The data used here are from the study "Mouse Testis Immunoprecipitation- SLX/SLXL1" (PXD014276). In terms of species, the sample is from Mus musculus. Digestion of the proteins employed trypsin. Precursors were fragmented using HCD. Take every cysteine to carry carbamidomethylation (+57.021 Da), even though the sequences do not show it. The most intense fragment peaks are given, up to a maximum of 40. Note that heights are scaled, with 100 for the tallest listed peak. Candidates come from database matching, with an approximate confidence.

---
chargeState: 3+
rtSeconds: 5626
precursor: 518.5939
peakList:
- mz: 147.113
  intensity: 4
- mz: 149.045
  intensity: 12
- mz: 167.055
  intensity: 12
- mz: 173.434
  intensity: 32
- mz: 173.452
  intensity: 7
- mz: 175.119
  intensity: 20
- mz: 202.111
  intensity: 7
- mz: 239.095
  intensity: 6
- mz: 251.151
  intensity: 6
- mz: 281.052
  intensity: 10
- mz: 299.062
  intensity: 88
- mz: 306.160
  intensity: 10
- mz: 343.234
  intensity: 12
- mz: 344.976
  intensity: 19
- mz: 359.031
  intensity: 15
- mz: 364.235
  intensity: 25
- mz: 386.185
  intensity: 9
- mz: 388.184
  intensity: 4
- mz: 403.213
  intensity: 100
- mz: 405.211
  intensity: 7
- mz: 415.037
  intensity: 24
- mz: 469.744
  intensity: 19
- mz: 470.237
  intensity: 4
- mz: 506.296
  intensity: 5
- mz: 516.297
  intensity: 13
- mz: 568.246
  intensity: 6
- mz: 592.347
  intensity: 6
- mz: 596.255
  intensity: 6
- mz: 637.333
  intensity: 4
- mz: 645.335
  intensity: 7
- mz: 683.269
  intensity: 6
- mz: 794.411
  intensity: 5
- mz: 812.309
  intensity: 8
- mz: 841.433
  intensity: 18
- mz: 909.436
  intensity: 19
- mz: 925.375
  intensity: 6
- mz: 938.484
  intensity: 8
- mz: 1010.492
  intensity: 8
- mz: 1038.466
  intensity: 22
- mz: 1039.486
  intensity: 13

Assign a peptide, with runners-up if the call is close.
LLHLDSDDEIPMR, high, 99%

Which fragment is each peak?
175.119 y1; 306.160 y2; 403.213 y3; 202.111 y3 2+; 516.297 y4; 645.335 y5; 364.235 b3; 592.347 b5; 794.411 b7; 909.436 b8; 1038.466 b9; 386.185 y3-NH3

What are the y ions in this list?
y1, y2, y3, y4 and y5.

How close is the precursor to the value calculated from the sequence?
The deviation from the calculated m/z of 518.5925 is +2.8 ppm.

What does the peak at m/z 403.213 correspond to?
m/z 403.213 is y3: the last 3 residues (PMR), charge 1+.